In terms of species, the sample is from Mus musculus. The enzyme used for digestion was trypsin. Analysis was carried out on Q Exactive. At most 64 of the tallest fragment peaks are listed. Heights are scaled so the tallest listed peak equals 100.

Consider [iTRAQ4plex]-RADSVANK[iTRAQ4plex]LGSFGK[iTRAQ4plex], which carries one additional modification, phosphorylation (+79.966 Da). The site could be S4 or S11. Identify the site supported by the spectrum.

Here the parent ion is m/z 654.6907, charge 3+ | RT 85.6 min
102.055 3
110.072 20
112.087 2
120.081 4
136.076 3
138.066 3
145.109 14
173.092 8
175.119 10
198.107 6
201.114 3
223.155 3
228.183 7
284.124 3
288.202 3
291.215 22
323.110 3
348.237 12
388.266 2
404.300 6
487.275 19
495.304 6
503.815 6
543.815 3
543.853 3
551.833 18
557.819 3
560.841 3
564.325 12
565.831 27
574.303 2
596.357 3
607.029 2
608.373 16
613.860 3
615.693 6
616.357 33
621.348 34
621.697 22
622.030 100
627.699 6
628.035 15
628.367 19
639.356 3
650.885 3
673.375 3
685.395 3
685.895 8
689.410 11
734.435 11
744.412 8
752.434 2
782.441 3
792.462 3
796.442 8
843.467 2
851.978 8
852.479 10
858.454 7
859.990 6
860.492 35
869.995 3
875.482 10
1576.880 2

The modification resides on S11; written in full, [iTRAQ4plex]-RADSVANK[iTRAQ4plex]LGS[Phospho]FGK[iTRAQ4plex]. Ion(s) b8++ at 565.831, b6+ at 744.412 and b7+ at 858.454: match for S11, no match for S4.

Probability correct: 0.99
Ions assigned: 291.215 (y1+); 348.237 (y2+); 495.304 (y3+); 487.275 (b3+); 574.303 (b4+); 673.375 (b5+); 744.412 (b6+); 858.454 (b7+); 565.831 (b8++); 650.885 (b10++); 564.325 (y4-H3PO4+); 621.348 (y5-H3PO4+); 734.435 (y6-H3PO4+); 503.815 (y7-H3PO4++); 560.841 (y8-H3PO4++); 596.357 (y9-H3PO4++); 689.410 (y11-H3PO4++); 782.441 (y13-H3PO4++); 613.860 (b9-NH3++); 685.395 (b11-H3PO4++); 622.030 (parent-H3PO4+++); 112.087 (R-NH3 immonium); 120.081 (F immonium); 145.109 (tag ion)